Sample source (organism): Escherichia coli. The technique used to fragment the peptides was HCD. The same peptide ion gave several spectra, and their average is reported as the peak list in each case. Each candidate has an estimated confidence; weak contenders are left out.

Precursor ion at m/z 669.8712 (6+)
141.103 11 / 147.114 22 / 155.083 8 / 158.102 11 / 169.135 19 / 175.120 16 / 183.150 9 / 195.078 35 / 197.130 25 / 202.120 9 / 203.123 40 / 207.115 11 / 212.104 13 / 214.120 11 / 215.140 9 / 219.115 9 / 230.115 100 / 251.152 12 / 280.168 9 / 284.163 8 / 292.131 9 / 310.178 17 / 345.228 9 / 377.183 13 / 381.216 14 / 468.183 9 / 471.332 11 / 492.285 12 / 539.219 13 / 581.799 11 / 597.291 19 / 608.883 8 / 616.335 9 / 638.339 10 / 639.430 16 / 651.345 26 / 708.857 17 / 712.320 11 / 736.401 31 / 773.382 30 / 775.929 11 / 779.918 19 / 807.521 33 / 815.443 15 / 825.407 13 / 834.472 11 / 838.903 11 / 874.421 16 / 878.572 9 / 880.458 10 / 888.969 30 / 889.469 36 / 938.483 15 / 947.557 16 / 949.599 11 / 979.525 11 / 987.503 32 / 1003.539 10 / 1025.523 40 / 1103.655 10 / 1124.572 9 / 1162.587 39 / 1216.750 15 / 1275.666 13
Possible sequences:
  VKTNSSSSVLVGPLFGSSAPAPVTVGN(deam)TAAPAVAAPAPAPVKK, 40%
  VKTN(deam)SSSSVLVGPLFGSSAPAPVTVGNTAAPAVAAPAPAPVKK, 20%
Labelled peaks (first sequence): y1 147.114, y4 471.332, y13^2 608.883, y6 639.430, b8-H2O 773.382, y8 807.521, y9 878.572, y10 949.599, b10 1003.539, y13 1216.750